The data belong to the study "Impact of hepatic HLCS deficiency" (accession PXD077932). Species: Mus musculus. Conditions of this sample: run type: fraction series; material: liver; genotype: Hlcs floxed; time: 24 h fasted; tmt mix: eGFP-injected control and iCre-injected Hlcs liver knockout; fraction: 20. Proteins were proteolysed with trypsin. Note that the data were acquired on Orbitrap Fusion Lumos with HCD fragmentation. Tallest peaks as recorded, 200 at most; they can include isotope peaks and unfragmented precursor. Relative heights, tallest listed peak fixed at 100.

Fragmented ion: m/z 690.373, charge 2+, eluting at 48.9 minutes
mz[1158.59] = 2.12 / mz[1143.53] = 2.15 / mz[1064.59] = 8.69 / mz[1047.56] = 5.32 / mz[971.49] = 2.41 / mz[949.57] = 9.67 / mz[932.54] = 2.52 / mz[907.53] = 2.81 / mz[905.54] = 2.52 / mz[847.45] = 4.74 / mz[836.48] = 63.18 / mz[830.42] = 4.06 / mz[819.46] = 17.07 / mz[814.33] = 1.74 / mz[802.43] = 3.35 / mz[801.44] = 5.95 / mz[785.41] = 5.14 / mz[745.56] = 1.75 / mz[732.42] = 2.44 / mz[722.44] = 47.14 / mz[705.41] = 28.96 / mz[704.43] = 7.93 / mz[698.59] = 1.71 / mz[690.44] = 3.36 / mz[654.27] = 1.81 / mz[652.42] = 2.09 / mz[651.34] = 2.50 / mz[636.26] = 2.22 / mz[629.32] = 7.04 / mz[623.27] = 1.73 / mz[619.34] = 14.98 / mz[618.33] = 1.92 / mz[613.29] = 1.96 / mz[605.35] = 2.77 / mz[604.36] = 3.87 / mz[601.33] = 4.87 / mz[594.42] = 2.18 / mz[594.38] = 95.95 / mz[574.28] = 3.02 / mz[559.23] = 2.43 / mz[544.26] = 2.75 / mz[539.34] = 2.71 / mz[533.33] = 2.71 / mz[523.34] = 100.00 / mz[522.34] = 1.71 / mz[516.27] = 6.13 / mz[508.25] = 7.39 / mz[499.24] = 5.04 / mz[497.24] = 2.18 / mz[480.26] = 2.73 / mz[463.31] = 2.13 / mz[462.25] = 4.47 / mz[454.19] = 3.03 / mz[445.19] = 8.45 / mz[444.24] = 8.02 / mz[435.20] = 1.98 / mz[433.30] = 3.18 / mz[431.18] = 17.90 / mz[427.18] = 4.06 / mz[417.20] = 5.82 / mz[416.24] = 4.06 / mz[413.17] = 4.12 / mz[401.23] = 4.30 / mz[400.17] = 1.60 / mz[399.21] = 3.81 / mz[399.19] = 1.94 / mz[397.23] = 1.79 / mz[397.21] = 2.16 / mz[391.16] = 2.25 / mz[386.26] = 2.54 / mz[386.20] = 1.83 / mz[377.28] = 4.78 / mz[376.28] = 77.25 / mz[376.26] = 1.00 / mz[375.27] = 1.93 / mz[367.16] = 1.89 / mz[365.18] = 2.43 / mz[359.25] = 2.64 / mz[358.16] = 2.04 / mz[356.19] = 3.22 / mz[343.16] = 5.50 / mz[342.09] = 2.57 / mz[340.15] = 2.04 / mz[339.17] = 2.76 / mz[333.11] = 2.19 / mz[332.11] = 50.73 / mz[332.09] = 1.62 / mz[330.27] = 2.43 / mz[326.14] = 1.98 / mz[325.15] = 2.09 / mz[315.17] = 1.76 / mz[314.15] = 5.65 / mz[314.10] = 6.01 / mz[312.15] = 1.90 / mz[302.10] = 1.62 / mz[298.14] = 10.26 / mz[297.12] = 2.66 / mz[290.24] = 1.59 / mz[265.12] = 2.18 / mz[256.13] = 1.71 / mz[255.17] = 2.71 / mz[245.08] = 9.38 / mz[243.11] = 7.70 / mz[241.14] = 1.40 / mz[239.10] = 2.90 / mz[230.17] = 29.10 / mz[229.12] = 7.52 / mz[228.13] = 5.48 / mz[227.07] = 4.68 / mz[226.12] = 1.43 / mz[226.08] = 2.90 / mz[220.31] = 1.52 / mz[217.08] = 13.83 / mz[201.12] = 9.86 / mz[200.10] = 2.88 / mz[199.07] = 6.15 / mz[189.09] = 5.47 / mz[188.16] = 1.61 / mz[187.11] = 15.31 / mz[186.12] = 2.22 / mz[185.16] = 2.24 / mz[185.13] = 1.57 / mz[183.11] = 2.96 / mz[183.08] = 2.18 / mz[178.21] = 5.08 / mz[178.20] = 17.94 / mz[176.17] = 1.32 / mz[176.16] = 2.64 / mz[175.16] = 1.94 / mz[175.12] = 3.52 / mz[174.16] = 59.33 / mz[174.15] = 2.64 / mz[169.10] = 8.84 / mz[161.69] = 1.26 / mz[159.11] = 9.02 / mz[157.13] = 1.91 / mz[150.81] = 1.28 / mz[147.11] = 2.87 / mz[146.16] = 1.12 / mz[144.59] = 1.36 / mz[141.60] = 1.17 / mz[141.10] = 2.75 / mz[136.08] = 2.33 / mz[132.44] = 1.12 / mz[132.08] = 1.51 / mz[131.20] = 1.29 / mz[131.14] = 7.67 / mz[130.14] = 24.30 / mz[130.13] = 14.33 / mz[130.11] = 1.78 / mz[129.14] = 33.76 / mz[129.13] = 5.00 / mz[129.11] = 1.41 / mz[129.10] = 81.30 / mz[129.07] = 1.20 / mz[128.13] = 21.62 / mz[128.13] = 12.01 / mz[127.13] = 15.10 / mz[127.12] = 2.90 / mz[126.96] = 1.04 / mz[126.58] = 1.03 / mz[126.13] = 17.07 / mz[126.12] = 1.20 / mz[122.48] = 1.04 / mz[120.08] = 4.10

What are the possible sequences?
VSEDLNQAFK[+229.1629]
Match confidence: confident

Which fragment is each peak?
120.08 imm. F | 126.12 tag reporter | 126.13 tag reporter | 127.12 tag reporter | 127.13 tag reporter | 128.13 tag reporter | 128.13 tag reporter | 129.13 tag reporter | 129.14 tag reporter | 130.13 tag reporter | 130.14 tag reporter | 131.14 tag reporter | 159.11 a(2) | 169.10 b(2)-H2O | 187.11 b(2) | 189.09 internal-SE-CO | 199.07 internal-SE-H2O | 200.10 internal-QA | 201.12 internal-DL-CO | 217.08 internal-SE | 227.07 internal-ED-H2O | 228.13 internal-LN | 229.12 internal-DL | 230.17 tag ion | 243.11 internal-NQ | 245.08 internal-ED | 298.14 b(3)-H2O | 314.10 internal-SED-H2O | 314.15 internal-NQA | 332.11 internal-SED | 333.11 internal-SED isotope | 340.15 internal-EDL-H2O | 343.16 internal-DLN | 356.19 internal-LNQ | 358.16 internal-EDL | 359.25 y(1)-NH3 | 376.28 y(1) | 377.28 y(1) isotope | 413.17 b(4)-H2O | 431.18 b(4) | 445.19 internal-SEDL | 516.27 a(5) | 523.34 y(2) | 544.26 b(5) | 594.38 y(3) | 704.43 y(4)-H2O | 705.41 y(4)-NH3 | 722.44 y(4) | 819.46 y(5)-NH3 | 836.48 y(5) | 932.54 y(6)-NH3 | 949.57 y(6) | 1047.56 y(7)-NH3 | 1064.59 y(7)

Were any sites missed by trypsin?
None present.

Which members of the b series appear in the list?
b2, b4 and b5.

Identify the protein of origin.
Cullin-5 (Cul5, Q9D5V5), residues 502 to 511.

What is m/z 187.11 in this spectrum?
That peak, m/z 187.11, is b(2): the first 2 residues (VS), charge 1+.